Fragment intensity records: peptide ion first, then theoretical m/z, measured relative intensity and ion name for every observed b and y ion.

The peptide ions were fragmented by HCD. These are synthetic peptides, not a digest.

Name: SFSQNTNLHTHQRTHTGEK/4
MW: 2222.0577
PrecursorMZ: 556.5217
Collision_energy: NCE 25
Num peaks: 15
147.113 2 y1
235.108 15 b2
322.140 2 b3
553.948 4 y14^3
591.963 7 y15^3
597.802 3 y10^2
634.649 7 y16^3
663.660 100 y17^3
666.332 3 y11^2
692.991 1 b18^3
712.682 1 y18^3
722.874 2 y12^2
779.895 2 y13^2
830.419 2 y14^2
887.441 14 y15^2

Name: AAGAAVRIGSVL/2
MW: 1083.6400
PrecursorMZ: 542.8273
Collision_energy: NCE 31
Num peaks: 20
132.102 18 y1
143.081 33 b2
200.103 47 b3
231.170 9 y2
271.140 19 b4
342.177 8 b5
427.746 2 b10^2
441.246 2 b6
488.308 2 y5
597.347 9 b7
644.409 27 y6
710.431 4 b8
743.477 49 y7
767.452 7 b9
814.515 80 y8
854.484 27 b10
885.552 19 y9
942.573 100 y10
953.553 16 b11
1013.610 7 y11

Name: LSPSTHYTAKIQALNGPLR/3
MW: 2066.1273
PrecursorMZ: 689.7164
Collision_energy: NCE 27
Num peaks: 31
175.119 23 y1
201.123 28 b2
370.724 2 y7^2
385.256 4 y3
434.754 5 y8^2
442.277 22 y4
444.217 5 b8^2
491.296 7 y9^2
543.783 5 b10^2
555.343 7 y10^2
556.320 35 y5
590.862 6 y11^2
600.325 12 b11^2
641.385 11 y12^2
664.354 4 b12^2
669.404 28 y6
699.872 8 b13^2
722.917 33 y13^2
740.441 49 y7
756.414 4 b14^2
786.378 7 b7
791.447 32 y14^2
841.947 13 b16^2
841.970 13 y15^2
868.500 39 y8
885.487 19 y16^2
887.426 5 b8
934.013 100 y17^2
977.529 18 y18^2
981.584 15 y9
1086.558 9 b10

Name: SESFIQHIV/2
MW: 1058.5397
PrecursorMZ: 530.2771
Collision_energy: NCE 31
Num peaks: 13
118.086 8 y1
217.082 100 b2
231.170 6 y2
304.114 25 b3
305.190 3 y5^2
368.229 54 y3
378.724 2 y6^2
451.182 4 b4
496.288 18 y4
609.372 28 y5
756.440 15 y6
829.384 2 b7
843.472 50 y7

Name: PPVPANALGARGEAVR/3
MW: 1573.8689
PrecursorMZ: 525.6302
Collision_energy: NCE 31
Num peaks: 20
175.119 4 y1
195.113 3 b2
294.181 7 b3
345.224 2 y3
391.234 1 b4
408.228 1 y8^2
464.770 1 y9^2
500.288 1 y10^2
531.289 1 y5
557.310 2 y11^2
576.314 1 b6
592.828 4 y12^2
615.833 1 b13^2
641.355 100 y13^2
647.351 1 b7
651.352 1 b14^2
687.390 1 y6
690.889 15 y14^2
700.886 1 b15^2
739.415 52 y15^2

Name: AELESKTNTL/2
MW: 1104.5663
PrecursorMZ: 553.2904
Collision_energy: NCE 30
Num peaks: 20
132.102 11 y1
201.087 100 b2
233.150 11 y2
314.171 16 b3
347.193 1 y3
396.709 1 y7^2
443.214 6 b4
448.240 2 y4
453.251 9 y8^2
487.743 2 b9^2
530.246 1 b5
576.335 12 y5
658.341 1 b6
663.367 60 y6
759.388 3 b7
792.410 54 y7
873.431 6 b8
905.494 53 y8
974.479 4 b9
1034.536 1 y9

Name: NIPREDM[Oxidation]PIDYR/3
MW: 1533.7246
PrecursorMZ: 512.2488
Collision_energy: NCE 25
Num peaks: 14
175.119 1 y1
228.134 9 b2
332.177 2 y5^2
338.182 15 y2
405.694 1 y6^2
436.700 1 b7^2
453.209 2 y3
566.293 1 y4
605.780 1 y9^2
654.306 100 y10^2
663.346 6 y5
725.358 1 b6
810.381 1 y6
872.393 1 b7

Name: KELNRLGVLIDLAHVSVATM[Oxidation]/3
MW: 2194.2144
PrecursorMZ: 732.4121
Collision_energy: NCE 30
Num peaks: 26
166.053 100 y1
258.145 2 b2
267.101 65 y2
338.138 15 y3
437.206 3 y4
455.777 14 b8^2
512.319 16 b9^2
524.238 3 y5
568.861 12 b10^2
623.307 3 y6
626.375 16 b11^2
682.917 4 b12^2
718.435 11 b13^2
786.965 33 b14^2
831.403 3 y8
836.499 38 b15^2
880.015 26 b16^2
910.547 6 b8
929.549 23 b17^2
965.068 54 b18^2
969.546 4 y18^2
1015.591 18 b19^2
1023.631 5 b9
1034.067 4 y19^2
1059.514 4 y10
1435.863 6 b13

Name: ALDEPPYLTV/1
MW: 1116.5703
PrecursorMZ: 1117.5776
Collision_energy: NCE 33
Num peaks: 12
185.128 4 b2
219.134 2 y2
300.155 8 b3
332.218 1 y3
429.198 3 b4
526.251 2 b5
592.334 8 y5
623.304 2 b6
689.387 100 y6
786.367 7 b7
899.451 5 b8
1000.499 1 b9

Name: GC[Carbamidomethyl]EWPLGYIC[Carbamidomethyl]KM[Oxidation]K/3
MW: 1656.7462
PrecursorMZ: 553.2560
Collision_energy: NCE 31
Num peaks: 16
147.113 11 y1
218.059 31 b2
294.148 8 y2
347.102 14 b3
458.225 10 y7^2
514.767 7 y8^2
533.181 3 b4
563.293 100 y9^2
582.274 12 y4
656.333 30 y10^2
695.358 9 y5
720.854 14 y11^2
858.421 3 y6
915.443 31 y7
1028.527 10 y8
1125.579 17 y9

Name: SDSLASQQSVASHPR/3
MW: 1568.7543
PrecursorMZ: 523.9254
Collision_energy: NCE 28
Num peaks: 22
175.119 4 y1
203.066 32 b2
248.635 1 y4^2
272.172 19 y2
284.154 2 y5^2
290.098 25 b3
333.688 2 y6^2
377.204 2 y7^2
403.182 4 b4
409.231 5 y3
441.233 5 y8^2
474.219 4 b5
496.263 17 y4
505.262 12 y9^2
548.778 57 y10^2
567.300 26 y5
584.297 100 y11^2
640.839 21 y12^2
666.368 8 y6
684.355 56 y13^2
753.400 17 y7
881.459 12 y8

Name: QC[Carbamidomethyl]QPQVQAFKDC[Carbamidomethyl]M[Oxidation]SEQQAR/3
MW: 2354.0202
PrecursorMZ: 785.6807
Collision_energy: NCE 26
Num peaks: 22
175.119 3 y1
246.156 3 y2
289.096 19 b2
374.215 1 y3
417.155 13 b3
502.273 4 y4
514.208 2 b4
631.316 2 y5
634.772 7 y10^2
708.306 10 y11^2
718.348 4 y6
743.824 18 y12^2
807.854 21 y13^2
857.388 17 y14^2
865.383 2 y7
921.417 8 y15^2
969.943 100 y16^2
1033.973 15 y17^2
1087.499 1 b9
1113.988 4 y18^2
1140.441 6 y9
1268.536 3 y10